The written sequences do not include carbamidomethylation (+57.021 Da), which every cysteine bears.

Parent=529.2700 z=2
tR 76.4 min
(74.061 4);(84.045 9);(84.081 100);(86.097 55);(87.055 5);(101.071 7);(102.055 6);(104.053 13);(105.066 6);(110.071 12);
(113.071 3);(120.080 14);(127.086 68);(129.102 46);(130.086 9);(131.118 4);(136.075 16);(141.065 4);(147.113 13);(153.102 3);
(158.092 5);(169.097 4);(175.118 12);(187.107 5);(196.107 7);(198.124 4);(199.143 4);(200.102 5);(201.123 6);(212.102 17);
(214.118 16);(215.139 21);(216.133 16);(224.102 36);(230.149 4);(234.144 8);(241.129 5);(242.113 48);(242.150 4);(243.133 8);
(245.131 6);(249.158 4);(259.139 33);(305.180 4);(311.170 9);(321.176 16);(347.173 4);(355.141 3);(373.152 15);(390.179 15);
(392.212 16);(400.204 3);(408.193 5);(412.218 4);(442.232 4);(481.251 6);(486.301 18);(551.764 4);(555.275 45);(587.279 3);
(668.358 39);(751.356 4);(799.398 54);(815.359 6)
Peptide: [+43.0058]-SKMIYASSK [99%]
Mods: carbamylation on the N-terminus
Formula: C45H76N12O15S
Monoisotopic mass: 1056.5274 Da
Cleavages seen: 7 of 8
Observed mass: 1056.525 Da
Order not shown by the fragments: S1-K2
Ion assignments: imm K-NH3 at 84.081, imm L/I at 86.097, imm M at 104.053, y1-H2O at 129.102, y1-NH3 at 130.086, imm Y at 136.075, y1 at 147.113, y2-H2O at 216.133, y2 at 234.144, b2-H2O at 241.129, b2-NH3 at 242.113, int(MI) at 245.131, b2 at 259.139, y3 at 321.176, b3-NH3 at 373.152, b3 at 390.179, y4 at 392.212, y7++ at 400.204, int(MIY) at 408.193, y5 at 555.275, y6 at 668.358, y7 at 799.398

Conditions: Origin (species): Homo sapiens. Sample conditions: material: glioblastoma cell line cells. The peptide ions were fragmented by HCD.